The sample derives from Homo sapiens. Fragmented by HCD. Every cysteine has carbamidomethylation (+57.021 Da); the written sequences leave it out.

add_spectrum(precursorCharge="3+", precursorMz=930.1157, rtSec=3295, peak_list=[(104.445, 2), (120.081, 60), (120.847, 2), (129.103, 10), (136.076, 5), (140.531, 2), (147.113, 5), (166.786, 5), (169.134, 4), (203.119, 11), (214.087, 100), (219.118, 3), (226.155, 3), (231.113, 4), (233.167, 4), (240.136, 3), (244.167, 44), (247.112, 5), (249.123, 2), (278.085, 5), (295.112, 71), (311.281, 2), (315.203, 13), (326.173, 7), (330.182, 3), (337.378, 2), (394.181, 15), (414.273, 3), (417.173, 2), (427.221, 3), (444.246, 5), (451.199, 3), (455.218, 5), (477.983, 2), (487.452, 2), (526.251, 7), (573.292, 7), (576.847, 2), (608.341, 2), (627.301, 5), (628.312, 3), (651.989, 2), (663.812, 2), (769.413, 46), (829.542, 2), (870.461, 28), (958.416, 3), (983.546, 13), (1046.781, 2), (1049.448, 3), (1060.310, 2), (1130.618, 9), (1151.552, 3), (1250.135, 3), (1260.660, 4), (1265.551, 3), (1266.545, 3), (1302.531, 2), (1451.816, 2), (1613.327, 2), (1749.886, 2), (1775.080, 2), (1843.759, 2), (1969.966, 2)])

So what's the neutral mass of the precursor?
A neutral mass of 2787.325 Da follows from (m/z − 1.00728) × 3.

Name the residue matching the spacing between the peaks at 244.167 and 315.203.
With a residue mass of 71.037, alanine (A) matches the gap of 71.036.

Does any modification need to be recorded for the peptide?
The answer is yes: oxidation on M2.

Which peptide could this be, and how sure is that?
#1 FM[+15.9949]VGSYGPRPEEYEFLTPVEEAPK 99%

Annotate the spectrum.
{"295.112": "b2+", "120.081": "imm(F)", "769.413": "y7+", "244.167": "y2+", "870.461": "y8+", "394.181": "b3+", "315.203": "y3+", "983.546": "y9+", "129.103": "y1-H2O+", "1130.618": "y10+", "326.173": "internal-PVE", "526.251": "internal-PVEEA", "573.292": "y5+", "455.218": "internal-PVEE", "136.076": "imm(Y)", "444.246": "y4+", "147.113": "y1+", "247.112": "internal-M[+15.9949]V", "231.113": "b2-CH4SO+", "226.155": "y2-H2O+", "219.118": "internal-M[+15.9949]V-CO", "451.199": "b4+", "330.182": "b3-CH4SO+", "427.221": "y4-NH3+"}